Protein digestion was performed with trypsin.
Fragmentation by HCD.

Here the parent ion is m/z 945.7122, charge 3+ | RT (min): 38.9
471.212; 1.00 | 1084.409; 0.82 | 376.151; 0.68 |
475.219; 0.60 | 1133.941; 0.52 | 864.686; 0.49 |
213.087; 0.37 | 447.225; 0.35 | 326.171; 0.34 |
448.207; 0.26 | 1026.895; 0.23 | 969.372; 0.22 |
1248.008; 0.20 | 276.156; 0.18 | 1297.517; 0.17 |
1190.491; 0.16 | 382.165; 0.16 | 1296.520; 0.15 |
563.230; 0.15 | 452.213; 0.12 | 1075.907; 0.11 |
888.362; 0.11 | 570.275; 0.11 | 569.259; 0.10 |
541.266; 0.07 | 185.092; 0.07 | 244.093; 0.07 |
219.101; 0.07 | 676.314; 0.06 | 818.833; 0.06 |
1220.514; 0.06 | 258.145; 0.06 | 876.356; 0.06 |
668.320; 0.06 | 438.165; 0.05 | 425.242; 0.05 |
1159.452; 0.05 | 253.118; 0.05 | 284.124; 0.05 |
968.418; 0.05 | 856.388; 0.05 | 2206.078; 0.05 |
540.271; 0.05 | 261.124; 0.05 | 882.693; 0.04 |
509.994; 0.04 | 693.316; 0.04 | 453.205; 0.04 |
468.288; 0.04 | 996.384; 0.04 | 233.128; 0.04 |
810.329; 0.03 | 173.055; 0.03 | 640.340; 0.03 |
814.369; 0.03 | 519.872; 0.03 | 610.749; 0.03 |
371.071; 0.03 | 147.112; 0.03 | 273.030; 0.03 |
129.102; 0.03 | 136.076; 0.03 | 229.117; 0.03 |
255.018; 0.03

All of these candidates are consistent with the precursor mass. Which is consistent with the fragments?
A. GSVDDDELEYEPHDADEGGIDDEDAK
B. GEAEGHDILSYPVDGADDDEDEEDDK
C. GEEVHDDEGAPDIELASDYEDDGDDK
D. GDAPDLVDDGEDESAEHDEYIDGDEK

D

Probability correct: 99%
Fragment annotation: 147.112: y1, 276.156: y2, 448.207: y4, 563.230: y5, 676.314: y6, 968.418: y8, 1220.514: y10, 610.749: y10++, 818.833: y14++, 876.356: y15++, 969.372: y17++, 1026.895: y18++, 1084.409: y19++, 1133.941: y20++, 1190.491: y21++, 1248.008: y22++, 1296.520: y23++, 864.686: y23+++, 888.362: y24+++, 173.055: b2, 244.093: b3, 569.259: b6, 668.320: b7, 129.102: y1-H2O, 258.145: y2-H2O, 810.329: y14-NH3++, 1075.907: y19-NH3++, 438.165: b5-H2O, 185.092: internal PD-CO, 213.087: internal PD, 229.117: internal DL, 284.124: internal DAP, 326.171: internal PDL, 425.242: internal PDLV, 136.076: Imm-Y